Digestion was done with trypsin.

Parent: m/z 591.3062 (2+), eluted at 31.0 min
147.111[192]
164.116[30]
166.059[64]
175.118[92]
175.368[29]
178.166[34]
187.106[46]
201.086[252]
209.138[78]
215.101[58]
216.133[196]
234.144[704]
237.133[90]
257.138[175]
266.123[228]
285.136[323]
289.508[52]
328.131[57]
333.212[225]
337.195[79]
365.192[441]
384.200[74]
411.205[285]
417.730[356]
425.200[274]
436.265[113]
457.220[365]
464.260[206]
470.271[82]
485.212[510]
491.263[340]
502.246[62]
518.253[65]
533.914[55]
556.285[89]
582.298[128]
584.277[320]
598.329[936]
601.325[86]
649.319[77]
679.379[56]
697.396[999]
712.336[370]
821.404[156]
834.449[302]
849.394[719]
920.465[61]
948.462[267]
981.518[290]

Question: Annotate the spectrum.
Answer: 697.40: y(7) | 598.33: y(6) | 849.39: b(8) | 234.14: y(2) | 485.21: b(4) | 365.19: internal HVGA | 712.34: b(7) | 457.22: a(4) | 417.73: y(8) 2+ | 491.26: y(9) 2+ | 584.28: b(5) | 834.45: y(8) | 981.52: y(9) | 425.20: b(8) 2+ | 948.46: b(9) | 201.09: b(2) | 266.12: internal GAH | 333.21: y(3) | 216.13: y(2)-H2O | 147.11: y(1) | 821.40: a(8) | 582.30: precursor-H2O 2+ | 237.13: internal HV | 556.29: a(5) | 470.27: y(4) | 209.14: internal HV-CO | 384.20: internal FHV | 518.25: b(10) 2+ | 920.47: a(9) | 679.38: y(7)-H2O | 187.11: internal VS

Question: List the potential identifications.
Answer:
1. AEFHVGAHVSK (0.99)